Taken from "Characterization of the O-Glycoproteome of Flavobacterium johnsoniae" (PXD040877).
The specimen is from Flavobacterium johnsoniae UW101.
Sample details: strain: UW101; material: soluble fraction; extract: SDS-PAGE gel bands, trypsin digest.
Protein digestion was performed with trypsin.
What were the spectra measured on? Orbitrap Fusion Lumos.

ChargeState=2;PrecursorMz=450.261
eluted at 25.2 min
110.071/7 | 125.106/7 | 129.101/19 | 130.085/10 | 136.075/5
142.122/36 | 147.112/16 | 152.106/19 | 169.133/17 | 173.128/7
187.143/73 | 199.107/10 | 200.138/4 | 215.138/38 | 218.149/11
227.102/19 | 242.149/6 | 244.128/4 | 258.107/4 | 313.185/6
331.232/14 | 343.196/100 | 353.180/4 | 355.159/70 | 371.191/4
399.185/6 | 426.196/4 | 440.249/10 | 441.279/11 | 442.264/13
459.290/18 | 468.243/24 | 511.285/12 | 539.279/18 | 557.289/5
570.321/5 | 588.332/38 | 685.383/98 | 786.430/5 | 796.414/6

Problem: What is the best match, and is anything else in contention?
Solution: LTPEQLAK [0.99]

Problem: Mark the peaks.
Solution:
147.112  y1
218.149  y2
331.232  y3
459.290  y4
588.332  y5
685.383  y6
343.196  y6++
786.430  y7
215.138  b2
129.101  y1-H2O
130.085  y1-NH3
200.138  y2-H2O
441.279  y4-H2O
442.264  y4-NH3
570.321  y5-H2O
187.143  a2
199.107  int. TP
227.102  int. PE
242.149  int. QL
258.107  int. EQ
313.185  int. QLA
353.180  int. EQL-H2O
355.159  int. PEQ
371.191  int. EQL
468.243  int. PEQL
539.279  int. PEQLA

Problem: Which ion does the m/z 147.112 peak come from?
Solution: The ion at m/z 147.112 is y1, corresponding to the last residue (K), charge 1+.

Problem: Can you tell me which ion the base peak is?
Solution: m/z 343.196 represents y6++, namely the last 6 residues (PEQLAK), charge 2+.